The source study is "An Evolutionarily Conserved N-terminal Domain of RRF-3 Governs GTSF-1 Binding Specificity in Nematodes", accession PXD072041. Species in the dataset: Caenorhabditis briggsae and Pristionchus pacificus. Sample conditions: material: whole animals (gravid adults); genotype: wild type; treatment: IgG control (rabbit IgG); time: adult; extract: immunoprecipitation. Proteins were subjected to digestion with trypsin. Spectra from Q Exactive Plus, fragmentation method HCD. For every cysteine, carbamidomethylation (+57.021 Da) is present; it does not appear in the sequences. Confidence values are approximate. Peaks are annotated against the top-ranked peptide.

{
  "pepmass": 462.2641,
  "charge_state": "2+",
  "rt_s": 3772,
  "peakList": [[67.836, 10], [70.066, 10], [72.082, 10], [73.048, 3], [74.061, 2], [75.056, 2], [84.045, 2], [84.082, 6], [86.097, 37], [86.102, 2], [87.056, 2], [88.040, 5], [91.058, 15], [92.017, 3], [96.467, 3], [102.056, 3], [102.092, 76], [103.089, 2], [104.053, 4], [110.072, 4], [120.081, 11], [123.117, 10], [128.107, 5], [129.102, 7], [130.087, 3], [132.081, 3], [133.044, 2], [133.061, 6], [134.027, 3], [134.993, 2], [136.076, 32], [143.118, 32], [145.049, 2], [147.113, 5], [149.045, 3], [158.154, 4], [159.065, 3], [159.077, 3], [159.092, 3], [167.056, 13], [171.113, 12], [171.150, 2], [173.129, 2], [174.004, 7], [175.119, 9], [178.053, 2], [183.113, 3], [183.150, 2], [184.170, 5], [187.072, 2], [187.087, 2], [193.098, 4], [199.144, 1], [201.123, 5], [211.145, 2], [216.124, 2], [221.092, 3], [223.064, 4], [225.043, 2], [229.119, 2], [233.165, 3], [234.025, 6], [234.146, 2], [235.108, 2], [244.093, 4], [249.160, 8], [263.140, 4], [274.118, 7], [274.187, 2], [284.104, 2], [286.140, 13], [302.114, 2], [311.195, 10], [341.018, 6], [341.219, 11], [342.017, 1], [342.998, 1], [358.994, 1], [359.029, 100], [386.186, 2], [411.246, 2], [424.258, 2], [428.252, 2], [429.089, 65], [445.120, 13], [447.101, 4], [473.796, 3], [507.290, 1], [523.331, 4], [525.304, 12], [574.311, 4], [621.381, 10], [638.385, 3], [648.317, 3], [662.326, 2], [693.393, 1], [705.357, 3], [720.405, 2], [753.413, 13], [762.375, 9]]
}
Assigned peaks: imm L/I = 86.097, a2 = 143.118, b3 = 286.140, y7 = 753.413, y5 = 525.304, b2 = 171.113, y3 = 341.219, imm P = 70.066, y1-H2O = 129.102, imm K-NH3 = 84.082, imm D = 88.040, y1 = 147.113, y1-NH3 = 130.087, y6 = 638.385, y4 = 428.252, y5-H2O = 507.290
Sequence: GIDLPSPPK
Confidence: almost certain
Not ruled out: none in contention
PTMs: none | Formula: C42H70N10O13 | Matched intensity: 22% | Bond coverage: 6 of 8 | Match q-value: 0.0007 | Taxon: Pristionchus pacificus | Neutral mass: 922.514 Da